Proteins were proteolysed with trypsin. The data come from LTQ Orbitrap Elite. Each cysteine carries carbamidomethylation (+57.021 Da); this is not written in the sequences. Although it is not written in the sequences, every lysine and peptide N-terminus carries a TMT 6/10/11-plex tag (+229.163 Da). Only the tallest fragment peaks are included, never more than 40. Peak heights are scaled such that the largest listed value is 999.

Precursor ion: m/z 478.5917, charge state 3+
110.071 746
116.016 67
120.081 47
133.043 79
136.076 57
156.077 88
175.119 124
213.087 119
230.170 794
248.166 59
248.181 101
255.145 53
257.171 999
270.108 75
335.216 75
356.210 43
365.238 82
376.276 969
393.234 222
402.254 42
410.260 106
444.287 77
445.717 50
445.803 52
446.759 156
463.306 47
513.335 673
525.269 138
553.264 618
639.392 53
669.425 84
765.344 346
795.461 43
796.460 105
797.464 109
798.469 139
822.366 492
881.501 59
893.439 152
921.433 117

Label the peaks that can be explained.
{"376.276": "y1 +K", "513.335": "y2 +H", "257.171": "y2^2+", "669.425": "y4 +GV", "335.216": "y4^2+", "881.501": "y6 +PD", "393.234": "b1 +Y", "553.264": "b2 +C", "765.344": "b4 +PD", "822.366": "b5 +G", "921.433": "b6 +V", "365.238": "a1", "525.269": "a2", "893.439": "a6", "213.087": "internal-PD", "270.108": "internal-PDG", "110.071": "imm H", "133.043": "imm C(cam)", "136.076": "imm Y", "230.170": "whole tag"}

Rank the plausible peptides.
#1 YCPDGVHK, secure, 99%